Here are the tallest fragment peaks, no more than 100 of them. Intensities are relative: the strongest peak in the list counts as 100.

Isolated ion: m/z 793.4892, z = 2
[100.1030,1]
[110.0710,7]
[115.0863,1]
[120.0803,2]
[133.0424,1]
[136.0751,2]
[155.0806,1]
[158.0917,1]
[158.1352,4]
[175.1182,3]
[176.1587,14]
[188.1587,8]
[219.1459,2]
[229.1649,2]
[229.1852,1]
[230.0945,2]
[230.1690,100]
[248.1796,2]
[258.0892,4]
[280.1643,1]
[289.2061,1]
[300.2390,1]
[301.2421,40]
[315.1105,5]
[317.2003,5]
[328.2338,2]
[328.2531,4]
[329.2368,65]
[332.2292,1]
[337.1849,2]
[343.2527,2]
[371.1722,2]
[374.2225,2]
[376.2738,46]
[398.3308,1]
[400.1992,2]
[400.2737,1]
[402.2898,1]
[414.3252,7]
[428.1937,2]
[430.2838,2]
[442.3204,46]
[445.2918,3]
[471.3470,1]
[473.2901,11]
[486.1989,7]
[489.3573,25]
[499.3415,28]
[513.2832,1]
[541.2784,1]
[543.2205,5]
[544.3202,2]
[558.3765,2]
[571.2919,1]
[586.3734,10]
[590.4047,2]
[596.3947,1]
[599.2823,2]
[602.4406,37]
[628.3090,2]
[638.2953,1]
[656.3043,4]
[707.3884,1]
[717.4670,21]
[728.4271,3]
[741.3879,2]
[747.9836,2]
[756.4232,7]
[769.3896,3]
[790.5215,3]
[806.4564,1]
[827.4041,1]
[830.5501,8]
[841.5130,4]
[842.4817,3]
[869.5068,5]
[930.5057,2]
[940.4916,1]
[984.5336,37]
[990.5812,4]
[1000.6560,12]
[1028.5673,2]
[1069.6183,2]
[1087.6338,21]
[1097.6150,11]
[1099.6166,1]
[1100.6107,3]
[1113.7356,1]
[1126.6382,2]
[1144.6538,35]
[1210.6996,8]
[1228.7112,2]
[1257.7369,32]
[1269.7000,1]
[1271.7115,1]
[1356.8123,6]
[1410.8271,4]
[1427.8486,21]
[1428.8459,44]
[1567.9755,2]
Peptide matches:
  (+229.16)-VLGPC(+57.02)IDILK(+229.16) 99%
Monoisotopic mass: 1584.9679 Da
Bond coverage: 9 of 9
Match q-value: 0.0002
Order not fixed by the main ion series: none
Peak labels:
| m/z | ion |
|---|---|
| 376.2738 | y1 |
| 489.3573 | y2 |
| 602.4406 | y3 |
| 717.4670 | y4 |
| 830.5501 | y5 |
| 990.5812 | y6 |
| 1087.6338 | y7 |
| 544.3202 | y7^2 |
| 1144.6538 | y8 |
| 1257.7369 | y9 |
| 329.2368 | b1 |
| 442.3204 | b2 |
| 499.3415 | b3 |
| 596.3947 | b4 |
| 756.4232 | b5 |
| 869.5068 | b6 |
| 984.5336 | b7 |
| 1097.6150 | b8 |
| 1210.6996 | b9 |
| 1069.6183 | y7-H2O |
| 1126.6382 | y8-H2O |
| 301.2421 | a1 |
| 414.3252 | a2 |
| 471.3470 | a3 |
| 728.4271 | a5 |
| 841.5130 | a6 |
| 155.0806 | internal GP |
| 230.0945 | internal PC(+57.02)-CO |
| 258.0892 | internal PC(+57.02) |
| 315.1105 | internal GPC(+57.02) |
| 371.1722 | internal PC(+57.02)I |
| 428.1937 | internal LGPC(+57.02) |
| 486.1989 | internal PC(+57.02)ID |
| 599.2823 | internal PC(+57.02)IDI |
| 133.0424 | immonium C(cam) |
| 230.1690 | tag ion |

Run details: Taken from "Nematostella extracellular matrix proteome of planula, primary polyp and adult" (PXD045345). The sample analysed here came from Nematostella vectensis. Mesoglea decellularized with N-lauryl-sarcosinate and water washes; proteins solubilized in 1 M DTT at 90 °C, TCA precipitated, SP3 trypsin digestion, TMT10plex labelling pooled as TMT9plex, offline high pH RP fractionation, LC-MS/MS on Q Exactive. The sample: material: decellularized mesoglea (extracellular matrix). The digest was prepared with trypsin. The data come from Q Exactive.